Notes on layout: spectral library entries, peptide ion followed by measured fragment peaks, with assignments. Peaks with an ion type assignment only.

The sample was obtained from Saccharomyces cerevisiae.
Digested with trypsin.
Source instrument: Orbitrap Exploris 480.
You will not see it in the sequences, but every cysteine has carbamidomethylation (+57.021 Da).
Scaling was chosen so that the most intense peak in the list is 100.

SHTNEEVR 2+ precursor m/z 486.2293
• 102.055 → 2 "E immonium"
• 110.071 → 22 "H immonium"
• 158.093 → 4 "y1-NH3"
• 175.119 → 16 "y1"
• 197.104 → 17 "a2"
• 207.088 → 4 "b2-H2O"
• 225.098 → 74 "b2"
• 239.114 → 3 "internal HT"
• 257.161 → 3 "y2-NH3"
• 274.187 → 26 "y2"
• 308.134 → 2 "b3-H2O"
• 326.147 → 5 "b3"
• 345.141 → 2 "internal TNE"
• 403.233 → 5 "y3"
• 433.709 → 22 "y7-H2O++"
• 442.714 → 17 "y7++"
• 474.186 → 3 "internal TNEE"
• 477.226 → 22 "precursor-H2O++"
• 477.717 → 2 "precursor-NH3++"
• 514.263 → 2 "y4-H2O"
• 532.276 → 4 "y4"
• 569.226 → 2 "b5"
• 629.290 → 3 "y5-NH3"
• 646.315 → 28 "y5"
• 680.258 → 2 "b6-H2O"
• 698.274 → 4 "b6"
• 729.355 → 15 "y6-H2O"
• 747.362 → 100 "y6"
ID confidence: 0.99